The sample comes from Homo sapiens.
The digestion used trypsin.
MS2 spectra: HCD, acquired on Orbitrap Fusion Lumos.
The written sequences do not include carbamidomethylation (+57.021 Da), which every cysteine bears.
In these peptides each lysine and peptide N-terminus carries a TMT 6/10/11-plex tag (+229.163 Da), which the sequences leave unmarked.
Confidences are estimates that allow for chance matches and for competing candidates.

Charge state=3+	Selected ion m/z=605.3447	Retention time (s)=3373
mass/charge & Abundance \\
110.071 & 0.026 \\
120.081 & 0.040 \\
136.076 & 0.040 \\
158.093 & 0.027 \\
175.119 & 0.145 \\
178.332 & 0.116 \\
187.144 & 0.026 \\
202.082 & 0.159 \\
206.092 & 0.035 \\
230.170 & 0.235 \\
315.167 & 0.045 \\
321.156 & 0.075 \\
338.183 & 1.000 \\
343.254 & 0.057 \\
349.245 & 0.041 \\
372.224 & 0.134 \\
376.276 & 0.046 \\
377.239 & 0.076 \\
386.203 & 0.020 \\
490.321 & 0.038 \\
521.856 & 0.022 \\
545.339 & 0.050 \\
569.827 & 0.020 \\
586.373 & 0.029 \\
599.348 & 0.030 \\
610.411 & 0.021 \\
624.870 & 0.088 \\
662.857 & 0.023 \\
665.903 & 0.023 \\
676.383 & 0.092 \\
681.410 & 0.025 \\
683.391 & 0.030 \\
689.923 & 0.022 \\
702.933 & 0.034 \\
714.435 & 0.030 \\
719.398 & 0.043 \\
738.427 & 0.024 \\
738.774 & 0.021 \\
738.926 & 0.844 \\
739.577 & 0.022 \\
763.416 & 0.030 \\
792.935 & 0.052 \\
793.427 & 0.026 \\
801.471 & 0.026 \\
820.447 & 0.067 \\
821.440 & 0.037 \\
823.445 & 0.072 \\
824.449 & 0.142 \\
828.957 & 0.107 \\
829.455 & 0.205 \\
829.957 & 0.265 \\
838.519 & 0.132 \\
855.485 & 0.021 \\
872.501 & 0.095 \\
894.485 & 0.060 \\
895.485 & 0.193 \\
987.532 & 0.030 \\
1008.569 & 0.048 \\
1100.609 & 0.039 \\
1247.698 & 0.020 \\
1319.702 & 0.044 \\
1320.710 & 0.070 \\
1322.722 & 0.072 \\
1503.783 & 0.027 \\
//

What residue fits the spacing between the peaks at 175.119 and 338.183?
The spacing of 163.064 matches tyrosine (Y), whose residue mass is 163.063.

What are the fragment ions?
y1 +R = 175.119, y2 +Y = 338.183, y8++ = 569.827, y10++ +DA = 662.857, y11++ +L = 719.398, b1 +F = 377.239, b2 +L = 490.321, b4 +DA = 676.383, b5 +S = 763.416, b6 +G = 820.447, b8++ +AK = 624.870, b9++ +L = 681.410, b10++ +D = 738.926, y1-NH3 = 158.093, y2-NH3 = 321.156, a1 = 349.245, prec-H2O+++ = 599.348, KLD internal = 586.373, F immonium = 120.081, Y immonium = 136.076, whole tag = 230.170

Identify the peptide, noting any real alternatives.
FLDASGAKLDYR
Assignment confidence: 99%
Next best: none